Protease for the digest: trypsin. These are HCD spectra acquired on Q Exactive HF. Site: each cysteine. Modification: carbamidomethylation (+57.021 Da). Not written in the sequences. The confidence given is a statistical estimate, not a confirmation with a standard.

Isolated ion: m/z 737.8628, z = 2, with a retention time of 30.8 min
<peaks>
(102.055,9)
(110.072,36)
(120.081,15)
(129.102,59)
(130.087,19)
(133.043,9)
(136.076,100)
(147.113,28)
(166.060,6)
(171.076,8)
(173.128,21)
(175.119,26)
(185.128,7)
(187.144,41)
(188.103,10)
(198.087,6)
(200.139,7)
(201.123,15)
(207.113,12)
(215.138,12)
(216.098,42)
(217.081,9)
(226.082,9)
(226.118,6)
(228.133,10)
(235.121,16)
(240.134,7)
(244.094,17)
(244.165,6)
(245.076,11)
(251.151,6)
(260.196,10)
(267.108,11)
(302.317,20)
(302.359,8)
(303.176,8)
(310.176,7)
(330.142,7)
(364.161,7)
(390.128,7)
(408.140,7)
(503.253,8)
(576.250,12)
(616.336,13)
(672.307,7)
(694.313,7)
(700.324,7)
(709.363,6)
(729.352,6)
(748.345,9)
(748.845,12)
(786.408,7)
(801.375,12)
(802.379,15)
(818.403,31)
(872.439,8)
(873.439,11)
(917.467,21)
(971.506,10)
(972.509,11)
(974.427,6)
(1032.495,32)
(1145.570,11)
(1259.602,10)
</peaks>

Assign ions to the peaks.
216.098  b2
1032.495  y9
818.403  y7
175.119  y1
917.467  y8
616.336  y5
801.375  y7-17
1145.570  y10
1259.602  y11
188.103  a2
102.055  imm E
303.176  y2
503.253  y4
330.142  b3
729.352  p-17(2+)
198.087  b2-18

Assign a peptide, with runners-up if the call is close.
NTNLDVSDIAEQR (confidence 99%)

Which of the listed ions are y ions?
y1, y2, y4, y5, y7, y8, y9, y10 and y11.

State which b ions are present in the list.
b2 and b3.

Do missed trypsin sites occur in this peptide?
No missed sites.